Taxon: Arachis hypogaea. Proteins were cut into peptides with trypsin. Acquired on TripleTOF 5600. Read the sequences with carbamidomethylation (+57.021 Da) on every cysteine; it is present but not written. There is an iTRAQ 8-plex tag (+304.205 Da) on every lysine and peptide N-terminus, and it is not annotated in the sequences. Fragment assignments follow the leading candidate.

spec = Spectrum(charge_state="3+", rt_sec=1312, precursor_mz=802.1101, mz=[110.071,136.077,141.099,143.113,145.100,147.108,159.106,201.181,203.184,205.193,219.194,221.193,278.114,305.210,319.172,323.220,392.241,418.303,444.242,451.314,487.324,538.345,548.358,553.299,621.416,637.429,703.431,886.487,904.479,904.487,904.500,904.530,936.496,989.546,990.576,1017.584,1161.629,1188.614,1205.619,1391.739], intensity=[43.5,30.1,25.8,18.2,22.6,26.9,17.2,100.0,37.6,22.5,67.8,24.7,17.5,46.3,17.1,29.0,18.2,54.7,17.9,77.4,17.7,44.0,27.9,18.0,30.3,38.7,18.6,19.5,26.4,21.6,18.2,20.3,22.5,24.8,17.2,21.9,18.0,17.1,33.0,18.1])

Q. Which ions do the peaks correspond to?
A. y1 +K 451.314, y2 +S 538.345, y3 +V 637.429, b1 +I 418.303, b4 +SPT 703.431, b6 +NS 904.500, b7 +L 1017.584, b11 1391.739, b2-H2O 487.324, b6-H2O 886.487, imm Y 136.077, whole tag 305.210

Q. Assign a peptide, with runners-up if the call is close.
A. ISPTNSLASSEYNVVSK (high, 99%)

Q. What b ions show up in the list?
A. b1, b4, b6, b7 and b11.

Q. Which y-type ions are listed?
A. y1, y2 and y3.